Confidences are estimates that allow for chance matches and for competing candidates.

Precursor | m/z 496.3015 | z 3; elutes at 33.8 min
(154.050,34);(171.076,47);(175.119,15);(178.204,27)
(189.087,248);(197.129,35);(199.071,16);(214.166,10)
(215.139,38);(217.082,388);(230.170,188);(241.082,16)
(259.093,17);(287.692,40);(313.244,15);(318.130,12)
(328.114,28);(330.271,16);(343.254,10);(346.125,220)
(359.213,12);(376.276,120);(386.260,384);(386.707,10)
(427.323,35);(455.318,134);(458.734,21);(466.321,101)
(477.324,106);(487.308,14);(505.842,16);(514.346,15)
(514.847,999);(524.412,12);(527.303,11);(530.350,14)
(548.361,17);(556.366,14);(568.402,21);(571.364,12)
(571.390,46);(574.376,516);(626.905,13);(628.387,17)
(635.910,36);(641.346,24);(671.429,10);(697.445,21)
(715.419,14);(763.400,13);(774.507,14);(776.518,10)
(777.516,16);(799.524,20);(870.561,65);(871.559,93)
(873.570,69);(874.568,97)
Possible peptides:
1. SEEIPK[+229.1629]PTK[+229.1629] 0.99
Modified residues: a TMT 6/10/11-plex tag on K6 and a TMT 6/10/11-plex tag on K9
Elemental formula: C61[13C]8H117N13[15N]2O20
Monoisotopic mass: 1485.8808 Da
Share of listed intensity explained: 73%
Bonds covered: 7 of 8
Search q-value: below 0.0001
Neutral mass: 1485.883 Da
Order not shown by the fragments: S1-E2
Assignments: 376.276 is y_1, 477.324 is y_2, 574.376 is y_3, 287.692 is y_3++, 466.321 is y_4++, 514.847 is y_5++, 571.390 is y_6++, 635.910 is y_7++, 217.082 is b_2, 346.125 is b_3, 556.366 is y_3-H2O, 505.842 is y_5-H2O++, 626.905 is y_7-H2O++, 199.071 is b_2-H2O, 328.114 is b_3-H2O, 189.087 is a_2, 318.130 is a_3, 241.082 is internal EE-H2O, 259.093 is internal EE, 427.323 is internal PK[+229.1629]-CO, 455.318 is internal PK[+229.1629], 568.402 is internal IPK[+229.1629], 697.445 is internal EIPK[+229.1629], 230.170 is tag ion

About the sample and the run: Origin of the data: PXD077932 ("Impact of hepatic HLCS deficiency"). This sample is of Mus musculus origin. Sample details: run type: fraction series; material: liver; genotype: Hlcs floxed; time: 24 h fasted; tmt mix: eGFP-injected control and iCre-injected Hlcs liver knockout; fraction: 15. Protease used: trypsin. MS2 spectra: HCD, acquired on Orbitrap Fusion Lumos.